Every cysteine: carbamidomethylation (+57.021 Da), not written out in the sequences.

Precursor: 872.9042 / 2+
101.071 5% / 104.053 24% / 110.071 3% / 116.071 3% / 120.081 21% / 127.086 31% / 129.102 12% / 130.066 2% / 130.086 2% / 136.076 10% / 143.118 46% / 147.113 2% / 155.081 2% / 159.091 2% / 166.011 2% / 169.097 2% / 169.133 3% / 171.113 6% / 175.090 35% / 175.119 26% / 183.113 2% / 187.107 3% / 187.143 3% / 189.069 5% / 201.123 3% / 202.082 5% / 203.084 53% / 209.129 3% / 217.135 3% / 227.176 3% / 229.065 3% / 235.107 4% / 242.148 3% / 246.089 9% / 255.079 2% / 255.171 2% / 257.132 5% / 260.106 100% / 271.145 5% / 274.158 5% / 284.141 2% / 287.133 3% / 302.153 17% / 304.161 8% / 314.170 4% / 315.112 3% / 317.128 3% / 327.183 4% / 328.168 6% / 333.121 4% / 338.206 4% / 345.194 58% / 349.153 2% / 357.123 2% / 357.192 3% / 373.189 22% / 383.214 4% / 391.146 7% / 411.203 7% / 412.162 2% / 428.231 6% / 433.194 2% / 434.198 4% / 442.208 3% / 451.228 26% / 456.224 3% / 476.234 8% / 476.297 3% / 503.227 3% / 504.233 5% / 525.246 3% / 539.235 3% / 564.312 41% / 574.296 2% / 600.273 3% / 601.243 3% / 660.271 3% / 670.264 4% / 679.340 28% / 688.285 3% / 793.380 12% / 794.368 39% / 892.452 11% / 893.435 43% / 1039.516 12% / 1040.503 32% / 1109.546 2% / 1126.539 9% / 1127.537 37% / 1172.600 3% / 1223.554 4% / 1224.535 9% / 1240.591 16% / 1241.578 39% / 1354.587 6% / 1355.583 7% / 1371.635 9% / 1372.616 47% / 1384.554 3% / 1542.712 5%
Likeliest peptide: no confident match
Measured neutral mass: 1743.794 Da

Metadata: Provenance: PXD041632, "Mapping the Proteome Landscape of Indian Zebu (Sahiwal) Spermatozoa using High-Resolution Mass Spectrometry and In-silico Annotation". The biological source of the sample is Bos taurus. Sperm peptides fractionated with Pierce high pH reversed-phase kit (30 fractions); nano-LC 1200 with 50 cm C18 column, 90 min gradient; Bruker maXis qTOF, positive ESI, data-dependent acquisition, top 6 CID. Experimental condition: strain: Sahiwal; material: spermatozoa. Digestion of the proteins employed trypsin. Spectra were acquired on maXis.